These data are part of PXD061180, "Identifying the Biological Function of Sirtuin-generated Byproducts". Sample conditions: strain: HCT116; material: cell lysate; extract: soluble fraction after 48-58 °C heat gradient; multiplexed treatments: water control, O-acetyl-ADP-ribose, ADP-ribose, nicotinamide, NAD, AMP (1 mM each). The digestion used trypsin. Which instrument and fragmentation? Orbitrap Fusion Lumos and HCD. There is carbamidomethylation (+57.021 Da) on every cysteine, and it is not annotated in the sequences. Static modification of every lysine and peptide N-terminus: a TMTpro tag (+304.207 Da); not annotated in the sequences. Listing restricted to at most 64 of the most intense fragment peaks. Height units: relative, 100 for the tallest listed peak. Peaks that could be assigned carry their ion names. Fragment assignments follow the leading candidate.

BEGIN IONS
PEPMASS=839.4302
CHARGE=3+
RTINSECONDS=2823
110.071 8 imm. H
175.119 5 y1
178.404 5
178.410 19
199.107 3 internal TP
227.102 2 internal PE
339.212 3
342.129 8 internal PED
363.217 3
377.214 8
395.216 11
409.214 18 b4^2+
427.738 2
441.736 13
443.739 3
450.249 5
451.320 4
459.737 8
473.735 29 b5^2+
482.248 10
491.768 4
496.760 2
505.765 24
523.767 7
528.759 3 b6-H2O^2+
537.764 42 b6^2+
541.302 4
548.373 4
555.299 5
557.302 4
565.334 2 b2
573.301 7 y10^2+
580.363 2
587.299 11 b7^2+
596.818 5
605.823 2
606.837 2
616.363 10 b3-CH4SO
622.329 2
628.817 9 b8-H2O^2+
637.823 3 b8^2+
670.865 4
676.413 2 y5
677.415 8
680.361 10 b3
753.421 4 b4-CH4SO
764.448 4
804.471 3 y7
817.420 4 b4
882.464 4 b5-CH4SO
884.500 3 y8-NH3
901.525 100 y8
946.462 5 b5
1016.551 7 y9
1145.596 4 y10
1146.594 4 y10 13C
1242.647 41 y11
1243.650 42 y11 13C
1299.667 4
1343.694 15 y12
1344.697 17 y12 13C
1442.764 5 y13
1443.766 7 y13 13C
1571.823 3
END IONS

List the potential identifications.
M[+15.9949]LDHEQVTPEDPGAQFLIR
How sure: 99%

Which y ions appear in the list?
y1, y5, y7, y8, y9, y10, y11, y12 and y13.

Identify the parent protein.
SUMO-activating enzyme subunit 1 (SAE1, Q9UBE0), residues 65 to 83.

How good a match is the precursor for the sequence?
The m/z should be 839.4307 in theory, so the error is -0.6 ppm.